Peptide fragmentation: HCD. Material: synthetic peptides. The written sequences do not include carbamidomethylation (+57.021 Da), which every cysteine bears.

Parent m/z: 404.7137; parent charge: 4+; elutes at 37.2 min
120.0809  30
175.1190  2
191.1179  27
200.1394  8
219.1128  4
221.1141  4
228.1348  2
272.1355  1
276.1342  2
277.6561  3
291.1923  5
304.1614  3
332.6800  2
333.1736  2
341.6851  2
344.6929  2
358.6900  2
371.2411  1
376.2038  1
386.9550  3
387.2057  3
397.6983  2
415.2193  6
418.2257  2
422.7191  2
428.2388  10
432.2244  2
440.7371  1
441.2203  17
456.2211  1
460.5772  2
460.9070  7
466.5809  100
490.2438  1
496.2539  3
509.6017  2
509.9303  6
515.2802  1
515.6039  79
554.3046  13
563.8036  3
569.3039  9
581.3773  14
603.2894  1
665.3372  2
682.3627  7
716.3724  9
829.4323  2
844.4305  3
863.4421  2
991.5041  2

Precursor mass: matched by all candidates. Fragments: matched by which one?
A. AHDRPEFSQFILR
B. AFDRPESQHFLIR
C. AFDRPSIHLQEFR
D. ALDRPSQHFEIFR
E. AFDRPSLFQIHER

E.

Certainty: secure, 99%
Peak labels: 120.0809 -> immonium F, 175.1190 -> y1, 191.1179 -> a2, 219.1128 -> b2, 221.1141 -> y3^2, 272.1355 -> internal DR, 276.1342 -> internal FQ, 277.6561 -> y4^2, 304.1614 -> y2, 332.6800 -> y5-H2O^2, 333.1736 -> y5-NH3^2, 341.6851 -> y5^2, 376.2038 -> y9^3, 386.9550 -> y12^4, 387.2057 -> y12^4+i, 415.2193 -> y6^2, 428.2388 -> y10^3, 441.2203 -> y3, 456.2211 -> internal DRPS, 466.5809 -> y11^3, 490.2438 -> b4, 515.2802 -> y8^2, 515.6039 -> y12^3, 554.3046 -> y4, 563.8036 -> y9^2, 665.3372 -> y5-NH3, 682.3627 -> y5, 829.4323 -> y6